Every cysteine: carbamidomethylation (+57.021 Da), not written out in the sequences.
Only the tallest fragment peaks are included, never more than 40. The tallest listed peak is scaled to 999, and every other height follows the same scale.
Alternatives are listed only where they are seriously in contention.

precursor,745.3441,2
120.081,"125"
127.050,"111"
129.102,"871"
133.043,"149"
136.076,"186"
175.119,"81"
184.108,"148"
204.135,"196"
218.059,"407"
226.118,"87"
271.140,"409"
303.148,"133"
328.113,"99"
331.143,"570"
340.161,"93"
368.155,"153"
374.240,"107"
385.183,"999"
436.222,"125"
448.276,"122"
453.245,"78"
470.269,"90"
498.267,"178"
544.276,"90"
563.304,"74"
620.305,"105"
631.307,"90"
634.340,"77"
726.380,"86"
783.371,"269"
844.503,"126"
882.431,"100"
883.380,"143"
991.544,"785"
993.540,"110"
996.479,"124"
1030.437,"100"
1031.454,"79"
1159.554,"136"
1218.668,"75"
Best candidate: CGLYNVYMDAVGK
Probability: 99%
Modified residues: only the fixed ones; Chemical formula: C65H100N16O20S2; Precursor mass error: -0.3 ppm; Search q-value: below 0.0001; Protein match: Dolichyl-diphosphooligosaccharide--protein glycosyltransferase subunit 1 (NEMVEDRAFT_v1g241029, A7RVR9); Protein's organism: Nematostella vectensis
What each peak is:
129.102: y1-H2O
133.043: a1
136.076: Imm-Y
204.135: y2
218.059: b2
303.148: a3
331.143: b3
374.240: y4
620.305: y6
783.371: y7
882.431: y8
996.479: y9
1159.554: y10

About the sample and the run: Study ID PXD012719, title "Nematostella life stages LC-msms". The sample was sourced from Nematostella vectensis. Enzymatic digestion was performed using trypsin. Fragmentation: HCD; instrument: Q Exactive.